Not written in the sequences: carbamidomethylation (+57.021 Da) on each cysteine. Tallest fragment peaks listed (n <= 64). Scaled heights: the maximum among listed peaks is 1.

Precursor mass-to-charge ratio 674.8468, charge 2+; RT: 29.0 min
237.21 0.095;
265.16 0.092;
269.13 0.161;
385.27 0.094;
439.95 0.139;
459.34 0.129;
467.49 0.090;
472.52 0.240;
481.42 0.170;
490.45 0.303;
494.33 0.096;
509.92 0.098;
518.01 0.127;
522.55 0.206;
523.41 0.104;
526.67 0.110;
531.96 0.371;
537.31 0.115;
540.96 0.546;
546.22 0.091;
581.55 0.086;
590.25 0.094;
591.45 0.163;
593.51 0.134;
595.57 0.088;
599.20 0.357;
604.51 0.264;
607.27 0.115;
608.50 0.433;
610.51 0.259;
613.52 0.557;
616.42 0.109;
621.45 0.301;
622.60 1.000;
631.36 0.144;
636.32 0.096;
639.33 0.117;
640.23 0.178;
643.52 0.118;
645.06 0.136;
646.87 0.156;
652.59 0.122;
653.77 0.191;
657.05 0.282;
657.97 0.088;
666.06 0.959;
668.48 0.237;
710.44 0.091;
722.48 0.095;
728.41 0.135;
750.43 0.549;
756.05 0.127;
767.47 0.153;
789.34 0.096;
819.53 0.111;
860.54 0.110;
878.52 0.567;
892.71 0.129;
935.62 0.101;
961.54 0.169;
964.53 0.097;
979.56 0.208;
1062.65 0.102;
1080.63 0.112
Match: EVRHVEKTTYS - 99%
Modified residues: none; Calculated mass: 1347.6783 Da; Error: +0.6 ppm; Share of listed intensity explained: 47%; Protein: Ankyrin-3 isoform X1 (ANK3, A0ABM5G0R0); Species: Pogona vitticeps; Order taken from the database: V2-R3, H4-V5
Fragment matches:
b(10)++ 622.60
precursor-H2O++ 666.06
b(7)+ 878.52
b(6)+ 750.43
b(9)++ 540.96
y(5)+ 599.20
b(8)++ 490.45
b(5)+ 621.45
y(10)++ 610.51
b(8)+ 979.56
b(8)-H2O+ 961.54
y(2)+ 269.13
y(6)+ 728.41
b(9)+ 1080.63
b(7)-H2O+ 860.54
b(9)-H2O+ 1062.65
y(8)+ 964.53
a(4)+ 494.33
b(3)+ 385.27

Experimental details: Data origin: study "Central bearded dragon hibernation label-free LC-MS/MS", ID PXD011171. Material from Pogona vitticeps was analysed. The enzyme used for digestion was trypsin. Data acquired on Orbitrap Fusion Lumos. Low-resolution MS/MS; allow 0.5 m/z on fragment masses.